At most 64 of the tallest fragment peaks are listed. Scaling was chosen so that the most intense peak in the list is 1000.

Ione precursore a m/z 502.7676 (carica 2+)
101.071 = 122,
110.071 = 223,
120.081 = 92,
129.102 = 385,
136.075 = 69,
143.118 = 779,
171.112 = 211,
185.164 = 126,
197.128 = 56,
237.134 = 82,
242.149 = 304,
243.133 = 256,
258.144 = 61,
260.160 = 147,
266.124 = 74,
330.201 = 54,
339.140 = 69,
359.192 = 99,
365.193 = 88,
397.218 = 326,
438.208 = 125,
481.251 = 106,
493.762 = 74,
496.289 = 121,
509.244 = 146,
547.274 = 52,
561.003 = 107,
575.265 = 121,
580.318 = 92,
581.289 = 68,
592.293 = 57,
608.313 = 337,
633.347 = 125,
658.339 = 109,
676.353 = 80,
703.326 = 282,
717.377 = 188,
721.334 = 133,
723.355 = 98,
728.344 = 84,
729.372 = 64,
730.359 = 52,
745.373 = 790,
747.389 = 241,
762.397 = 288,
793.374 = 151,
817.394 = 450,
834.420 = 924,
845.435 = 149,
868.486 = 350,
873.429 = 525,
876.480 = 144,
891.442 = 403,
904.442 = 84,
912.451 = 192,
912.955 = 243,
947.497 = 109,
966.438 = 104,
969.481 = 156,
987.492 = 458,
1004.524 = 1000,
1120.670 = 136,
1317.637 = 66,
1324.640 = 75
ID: GLSNHVHQL - 99%
Modified residues: none; Monoisotopic mass: 1003.5199 Da; Matched intensity: 63%; Backbone bonds with an ion: 8 of 8; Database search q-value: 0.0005; From protein: Histone demethylase UTY (UTY, O14607); Residues: 695-703
Peak identities: {"immonium Q": 101.071, "immonium H": 110.071, "a2": 143.118, "b2": 171.112, "internal HV": 237.134, "y2-H2O": 242.149, "y2-NH3": 243.133, "b3": 258.144, "y2": 260.160, "internal HQ": 266.124, "internal SNH": 339.140, "internal VHQ": 365.193, "y3": 397.218, "internal SNHV": 438.208, "a5": 481.251, "precursor-H2O++": 493.762, "y4": 496.289, "b5": 509.244, "a6": 580.318, "b6": 608.313, "y5": 633.347, "a7": 717.377, "b7-NH3": 728.344, "y6-NH3": 730.359, "b7": 745.373, "y6": 747.389, "y7-NH3": 817.394, "y7": 834.420, "a8": 845.435, "b8": 873.429, "y8": 947.497, "precursor": 1004.524}

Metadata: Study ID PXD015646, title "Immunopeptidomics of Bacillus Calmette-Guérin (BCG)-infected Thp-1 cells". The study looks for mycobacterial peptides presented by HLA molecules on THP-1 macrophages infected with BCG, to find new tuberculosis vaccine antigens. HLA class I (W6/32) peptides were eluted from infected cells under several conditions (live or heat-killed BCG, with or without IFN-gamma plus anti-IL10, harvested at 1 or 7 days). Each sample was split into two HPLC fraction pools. Experimental condition: organism: Homo sapiens infected with Mycobacterium bovis BCG; strain: THP-1; material: macrophage-like cells (PMA-differentiated); treatment: infection with BCG-GFP; extract: HLA class I-bound peptides (W6/32 immunoprecipitation); fraction: pooled even HPLC fractions. No protease was added before measurement. Source instrument: Orbitrap Fusion Lumos.